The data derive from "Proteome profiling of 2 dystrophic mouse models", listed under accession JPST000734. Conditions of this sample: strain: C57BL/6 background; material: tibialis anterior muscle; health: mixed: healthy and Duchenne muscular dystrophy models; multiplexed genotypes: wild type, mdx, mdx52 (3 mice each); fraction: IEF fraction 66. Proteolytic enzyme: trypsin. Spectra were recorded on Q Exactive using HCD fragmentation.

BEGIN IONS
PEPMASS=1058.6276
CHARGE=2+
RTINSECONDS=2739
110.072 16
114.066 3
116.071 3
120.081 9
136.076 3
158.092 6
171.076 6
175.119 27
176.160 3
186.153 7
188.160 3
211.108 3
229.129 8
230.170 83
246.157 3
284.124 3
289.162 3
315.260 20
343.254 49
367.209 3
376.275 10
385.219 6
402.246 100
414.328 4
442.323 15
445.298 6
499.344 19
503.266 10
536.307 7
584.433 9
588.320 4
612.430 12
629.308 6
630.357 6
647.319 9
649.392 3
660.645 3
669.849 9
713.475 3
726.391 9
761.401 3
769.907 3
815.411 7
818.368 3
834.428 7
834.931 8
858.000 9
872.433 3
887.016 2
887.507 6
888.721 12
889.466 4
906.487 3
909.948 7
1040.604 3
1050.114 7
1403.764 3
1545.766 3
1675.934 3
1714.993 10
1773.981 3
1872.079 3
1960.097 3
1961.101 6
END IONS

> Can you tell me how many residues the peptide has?
16 residues.

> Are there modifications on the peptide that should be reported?
Yes, list a TMT 6/10/11-plex tag on the N-terminus and a TMT 6/10/11-plex tag on K8.

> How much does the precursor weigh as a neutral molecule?
The neutral mass is 2115.241 Da, from (m/z − 1.00728) × 2.

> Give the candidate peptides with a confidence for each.
(+229.16)-LVGLTGTK(+229.16)EEIDGVAR
Probability correct: 99%

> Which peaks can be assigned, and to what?
y1-NH3 at 158.09, y1 at 175.12, y2-NH3 at 229.13, cleaved tag at 230.17, y2 at 246.16, a1 at 315.26, b1 at 343.25, y4-NH3 at 385.22, y4 at 402.25, a2 at 414.33, b2 at 442.32, b3 at 499.34, a4 at 584.43, b4 at 612.43, y6 at 630.36, b5 at 713.48, b12^2 at 858.00, y15^2 at 887.51, precursor-NH3^2 at 1050.11, y11 at 1403.76, b12 at 1714.99, y15 at 1773.98

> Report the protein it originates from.
Protein SCO1 homolog, mitochondrial (Sco1, Q5SUC9), residues 207 to 222.

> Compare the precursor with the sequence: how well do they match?
The deviation from the calculated m/z of 1058.6225 is +4.8 ppm.

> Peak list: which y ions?
y1, y2, y4, y6, y11 and y15.

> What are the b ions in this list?
b1, b2, b3, b4, b5 and b12.